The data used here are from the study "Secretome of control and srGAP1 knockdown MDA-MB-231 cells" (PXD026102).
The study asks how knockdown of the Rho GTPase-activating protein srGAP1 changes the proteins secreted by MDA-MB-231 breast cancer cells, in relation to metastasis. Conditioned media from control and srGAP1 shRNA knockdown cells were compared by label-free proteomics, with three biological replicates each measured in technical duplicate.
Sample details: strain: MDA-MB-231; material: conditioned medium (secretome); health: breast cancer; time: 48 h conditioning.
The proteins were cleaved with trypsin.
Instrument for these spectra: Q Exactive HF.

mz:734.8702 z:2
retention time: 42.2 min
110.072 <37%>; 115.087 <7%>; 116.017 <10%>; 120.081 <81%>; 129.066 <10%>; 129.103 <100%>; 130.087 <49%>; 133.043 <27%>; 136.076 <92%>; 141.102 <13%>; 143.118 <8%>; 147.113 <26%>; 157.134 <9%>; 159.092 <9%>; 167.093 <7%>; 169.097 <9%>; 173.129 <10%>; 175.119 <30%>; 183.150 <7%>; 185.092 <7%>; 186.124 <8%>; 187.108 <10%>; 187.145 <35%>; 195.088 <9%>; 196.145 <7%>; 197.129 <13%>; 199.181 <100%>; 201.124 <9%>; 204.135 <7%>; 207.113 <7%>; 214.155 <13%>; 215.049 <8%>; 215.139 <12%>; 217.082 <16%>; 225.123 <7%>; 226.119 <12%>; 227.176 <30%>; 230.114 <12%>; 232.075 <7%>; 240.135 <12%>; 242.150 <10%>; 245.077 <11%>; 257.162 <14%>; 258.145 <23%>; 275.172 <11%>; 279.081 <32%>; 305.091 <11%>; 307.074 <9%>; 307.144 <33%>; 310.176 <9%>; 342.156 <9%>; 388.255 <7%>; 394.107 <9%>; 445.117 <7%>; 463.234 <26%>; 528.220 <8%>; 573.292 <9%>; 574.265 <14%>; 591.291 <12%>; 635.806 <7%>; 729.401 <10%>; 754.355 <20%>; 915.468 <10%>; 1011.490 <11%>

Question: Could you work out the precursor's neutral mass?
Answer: Taking the proton mass 1.00728 off the m/z and then multiplying by 2 gives 1467.726 Da.

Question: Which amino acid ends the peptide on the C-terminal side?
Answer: K = lysine.

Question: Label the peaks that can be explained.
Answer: [(129.10, "y1-H2O"), (199.18, "a2"), (136.08, "immonium Y"), (130.09, "y1-NH3"), (307.14, "y2"), (227.18, "b2"), (133.04, "immonium C(cam)"), (463.23, "y4"), (147.11, "y1"), (258.15, "internal GSL"), (754.36, "y6"), (574.27, "y5-NH3"), (240.14, "internal GSL-H2O"), (591.29, "y5"), (1011.49, "y9"), (305.09, "internal C(cam)GS")]

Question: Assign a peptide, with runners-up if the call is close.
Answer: {"LLAC(cam)GSLYQGVC(cam)K": "confident"}

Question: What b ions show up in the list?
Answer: b2.

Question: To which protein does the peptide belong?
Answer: Plexin-A2 (PLXNA2, O75051), residues 126 to 138.

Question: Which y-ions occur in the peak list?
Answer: y1, y2, y4, y5, y6 and y9.

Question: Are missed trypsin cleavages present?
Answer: The peptide contains none.